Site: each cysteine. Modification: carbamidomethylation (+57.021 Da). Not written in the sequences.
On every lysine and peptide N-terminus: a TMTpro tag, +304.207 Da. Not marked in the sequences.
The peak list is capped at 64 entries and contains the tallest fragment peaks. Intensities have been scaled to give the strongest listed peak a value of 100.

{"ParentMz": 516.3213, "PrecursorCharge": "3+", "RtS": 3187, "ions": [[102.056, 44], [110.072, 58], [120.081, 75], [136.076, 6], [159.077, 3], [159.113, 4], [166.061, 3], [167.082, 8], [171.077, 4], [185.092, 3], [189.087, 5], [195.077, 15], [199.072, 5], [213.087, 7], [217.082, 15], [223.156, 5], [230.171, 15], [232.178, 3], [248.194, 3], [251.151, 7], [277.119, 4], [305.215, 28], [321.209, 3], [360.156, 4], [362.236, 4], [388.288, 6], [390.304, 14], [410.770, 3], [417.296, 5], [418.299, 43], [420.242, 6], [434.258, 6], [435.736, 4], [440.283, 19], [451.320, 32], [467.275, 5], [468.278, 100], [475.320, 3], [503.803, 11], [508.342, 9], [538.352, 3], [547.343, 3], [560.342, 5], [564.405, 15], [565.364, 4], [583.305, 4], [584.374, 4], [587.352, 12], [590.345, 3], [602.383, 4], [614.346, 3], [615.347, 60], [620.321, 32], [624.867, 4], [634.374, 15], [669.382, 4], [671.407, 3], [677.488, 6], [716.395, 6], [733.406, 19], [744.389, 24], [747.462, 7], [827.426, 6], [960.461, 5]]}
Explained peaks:
* 451.320 = y1
* 564.405 = y2
* 677.488 = y3
* 434.258 = b1
* 620.321 = b3
* 733.406 = b4
* 435.736 = b5++
* 102.056 = immonium E
* 110.072 = immonium H
* 305.215 = whole tag
Putative peptide: EADIHILK (confidence 99%)
Molecular formula: C58[13C]14H121N13[15N]4O19; Calculated monoisotopic mass: 1545.9376 Da; Precursor mass error: +2.9 ppm; Matched intensity: 29%; Backbone bonds with an ion: 6 of 7; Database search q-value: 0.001; Stretches of unproven order: A2-D3

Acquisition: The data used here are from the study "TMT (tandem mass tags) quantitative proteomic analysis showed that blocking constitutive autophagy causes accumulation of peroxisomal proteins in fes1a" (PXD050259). The sample comes from Arabidopsis thaliana. Digestion enzyme: trypsin. Instrument used: Q Exactive HF. Fragmentation used: HCD.